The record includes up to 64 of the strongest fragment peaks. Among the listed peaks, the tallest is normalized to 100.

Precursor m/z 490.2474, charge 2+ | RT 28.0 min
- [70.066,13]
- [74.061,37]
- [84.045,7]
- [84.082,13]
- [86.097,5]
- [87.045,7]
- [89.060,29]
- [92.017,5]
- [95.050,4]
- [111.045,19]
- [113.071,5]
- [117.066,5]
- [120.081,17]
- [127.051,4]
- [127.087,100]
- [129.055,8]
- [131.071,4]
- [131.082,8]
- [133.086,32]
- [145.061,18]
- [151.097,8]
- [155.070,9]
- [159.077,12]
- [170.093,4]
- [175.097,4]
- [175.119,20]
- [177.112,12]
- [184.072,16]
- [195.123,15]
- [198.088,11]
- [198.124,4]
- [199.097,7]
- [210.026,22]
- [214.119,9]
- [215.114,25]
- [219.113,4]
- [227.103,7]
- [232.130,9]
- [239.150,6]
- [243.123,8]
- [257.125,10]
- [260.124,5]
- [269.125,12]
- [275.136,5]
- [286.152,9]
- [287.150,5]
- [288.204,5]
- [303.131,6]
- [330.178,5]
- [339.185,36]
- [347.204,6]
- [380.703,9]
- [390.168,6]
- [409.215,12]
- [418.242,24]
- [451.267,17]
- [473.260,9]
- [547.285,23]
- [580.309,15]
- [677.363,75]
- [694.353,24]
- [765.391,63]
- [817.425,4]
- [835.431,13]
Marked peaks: y1 +R = 175.119; y2 +I = 288.204; y3 +Y = 451.267; y4 +E = 580.309; y5 +P = 677.363; y5^2 = 339.185; y7 +GT = 835.431; b1 +[+43.0058]-T = 145.061; b3 +GT = 303.131; y5-H2O^2 = 330.178; y6-H2O^2 = 380.703; y7-H2O = 817.425; y7-H2O^2 = 409.215; b2-H2O = 184.072; a1 = 117.066; a3 = 275.136; int. PEY = 390.168; imm P = 70.066; imm T = 74.061; imm E-H2O = 84.045; imm L/I = 86.097
Best candidate: [+43.0058]-TGTPEYIR (prob. 90%)
PTMs: carbamylation on the N-terminus | Calculated mass: 978.4771 Da | Mass error: +3.3 ppm | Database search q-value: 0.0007 | Precursor neutral mass: 978.480 Da

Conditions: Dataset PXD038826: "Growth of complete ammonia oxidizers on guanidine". Origin (species): Candidatus Nitrospira inopinata. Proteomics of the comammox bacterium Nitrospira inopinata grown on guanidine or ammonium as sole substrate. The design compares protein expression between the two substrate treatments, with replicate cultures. The sample was digested using trypsin. The measurements used Q Exactive HF as the mass spectrometer and HCD for fragmentation.